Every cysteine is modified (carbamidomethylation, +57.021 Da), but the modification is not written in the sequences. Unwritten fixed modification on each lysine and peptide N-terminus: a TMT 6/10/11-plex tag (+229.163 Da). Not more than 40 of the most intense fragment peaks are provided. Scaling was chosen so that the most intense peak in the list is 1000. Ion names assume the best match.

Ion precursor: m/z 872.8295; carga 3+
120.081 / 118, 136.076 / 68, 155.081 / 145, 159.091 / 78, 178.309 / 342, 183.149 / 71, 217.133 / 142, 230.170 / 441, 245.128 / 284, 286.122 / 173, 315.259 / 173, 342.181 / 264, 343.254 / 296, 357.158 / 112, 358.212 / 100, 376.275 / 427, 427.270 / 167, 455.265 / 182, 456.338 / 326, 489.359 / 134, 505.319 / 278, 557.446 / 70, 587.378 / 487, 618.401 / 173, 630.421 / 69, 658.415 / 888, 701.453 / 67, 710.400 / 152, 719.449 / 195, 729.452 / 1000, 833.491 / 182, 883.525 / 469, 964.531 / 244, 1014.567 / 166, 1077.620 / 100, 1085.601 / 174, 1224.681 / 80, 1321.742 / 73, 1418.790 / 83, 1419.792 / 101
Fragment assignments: imm. F 120.081 | int. PG 155.081 | int. PF-CO 217.133 | tag ion 230.170 | int. PF 245.128 | int. PGM 286.122 | a1 315.259 | int. PPF 342.181 | b1 343.254 | int. APGM 357.158 | int. PFI 358.212 | y1 376.275 | int. IPPF 455.265 | b2 456.338 | y2 505.319 | b3 587.378 | y3 618.401 | a4 630.421 | b4 658.415 | a5 701.453 | y4 719.449 | b5 729.452 | y5 833.491 | b7 883.525 | y6 964.531 | b8 1014.567 | y7 1077.620 | b9 1085.601 | y8 1224.681 | y9 1321.742 | y10 1418.790 | y10 iso1 1419.792
Peptide: ILMAAPGMAIPPFIMNTLEK
Confidence: secure
Calculated mass: 2615.4659 Da; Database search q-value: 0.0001; Species: Mus musculus; Measured neutral mass: 2615.467 Da; Residues the ladder does not order: P6-G7

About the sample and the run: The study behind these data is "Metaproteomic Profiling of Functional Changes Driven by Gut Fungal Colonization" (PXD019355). Sample species: Mus musculus. Peptides were generated by digestion with trypsin. Instrument: Orbitrap Fusion Lumos (fragmentation by HCD).